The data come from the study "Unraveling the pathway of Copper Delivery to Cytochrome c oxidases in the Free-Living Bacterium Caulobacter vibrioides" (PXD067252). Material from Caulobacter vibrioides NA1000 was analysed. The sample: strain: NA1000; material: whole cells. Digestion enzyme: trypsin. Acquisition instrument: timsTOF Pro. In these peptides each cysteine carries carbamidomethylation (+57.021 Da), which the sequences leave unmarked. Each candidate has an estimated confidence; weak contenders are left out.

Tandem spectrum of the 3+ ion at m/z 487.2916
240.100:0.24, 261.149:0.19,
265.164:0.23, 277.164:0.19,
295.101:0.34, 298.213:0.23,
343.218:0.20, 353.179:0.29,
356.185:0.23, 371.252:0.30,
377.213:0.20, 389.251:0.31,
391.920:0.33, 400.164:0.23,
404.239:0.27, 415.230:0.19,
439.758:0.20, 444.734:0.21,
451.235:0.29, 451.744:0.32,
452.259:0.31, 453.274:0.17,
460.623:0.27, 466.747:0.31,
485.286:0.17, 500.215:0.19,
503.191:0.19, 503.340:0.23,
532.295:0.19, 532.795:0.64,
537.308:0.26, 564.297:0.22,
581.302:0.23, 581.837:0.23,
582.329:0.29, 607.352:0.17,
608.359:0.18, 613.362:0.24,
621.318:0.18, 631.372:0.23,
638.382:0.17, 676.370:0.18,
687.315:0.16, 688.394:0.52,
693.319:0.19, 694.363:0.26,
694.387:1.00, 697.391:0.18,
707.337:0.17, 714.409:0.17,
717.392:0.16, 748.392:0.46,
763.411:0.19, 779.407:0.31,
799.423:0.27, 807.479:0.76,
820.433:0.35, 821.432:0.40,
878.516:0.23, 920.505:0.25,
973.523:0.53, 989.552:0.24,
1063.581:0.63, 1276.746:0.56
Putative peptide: LALVGQALIEHAPK
Assignment confidence: very high, 99%
Chemical formula: C67H114N18O18
Precursor error: -2.0 ppm
Matched intensity: 27%
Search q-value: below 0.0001
Source protein: Poly-gamma-glutamate capsule biosynthesis protein (CCNA_01697, A0A0H3C8K9)
Protein positions: 31-44
Measured neutral mass: 1458.853 Da
Order not shown by the fragments: L1-A2, G5-Q6, H11-K14
Assignments: 694.387 = y6, 807.479 = y7, 1063.581 = y10, 452.259 = y4, 404.239 = y7++, 989.552 = y9-NH3, 298.213 = b3, 581.302 = y5, 581.837 = y11++, 878.516 = y8, 439.758 = y8++, 532.295 = y10++, 676.370 = y6-H2O, 638.382 = y12++